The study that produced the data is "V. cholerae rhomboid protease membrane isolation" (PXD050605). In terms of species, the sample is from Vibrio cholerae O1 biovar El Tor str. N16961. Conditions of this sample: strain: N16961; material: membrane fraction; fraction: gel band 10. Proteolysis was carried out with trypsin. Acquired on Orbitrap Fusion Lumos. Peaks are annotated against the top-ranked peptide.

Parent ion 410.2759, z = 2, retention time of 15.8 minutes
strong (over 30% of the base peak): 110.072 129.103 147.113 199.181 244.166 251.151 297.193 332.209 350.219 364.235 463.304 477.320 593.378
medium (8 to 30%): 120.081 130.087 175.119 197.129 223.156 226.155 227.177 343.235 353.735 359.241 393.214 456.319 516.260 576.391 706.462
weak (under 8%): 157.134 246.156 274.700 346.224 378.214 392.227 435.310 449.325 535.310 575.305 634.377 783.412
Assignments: 110.072 [imm H]; 129.103 [y1-H2O]; 130.087 [y1-NH3]; 147.113 [y1]; 197.129 [internal-VP]; 199.181 [a2]; 223.156 [internal-LH-CO]; 226.155 [y2-H2O]; 227.177 [b2]; 244.166 [y2]; 251.151 [internal-LH]; 297.193 [y5(2+)]; 343.235 [y3]; 346.224 [b3-H2O]; 350.219 [internal-HLV]; 353.735 [y6(2+)]; 364.235 [b3]; 449.325 [a4]; 456.319 [y4]; 463.304 [internal-LHLV]; 477.320 [b4]; 576.391 [b5]; 593.378 [y5]; 706.462 [y6]
Peptide: ILHLVPK - 0.99
Explained intensity: 84%; Source protein: Twitching motility protein PilT (VC_0463, Q9KUQ2); Residues: 238-244; Taxon: Vibrio cholerae; Precursor neutral mass: 818.537 Da; Residues the ladder does not order: none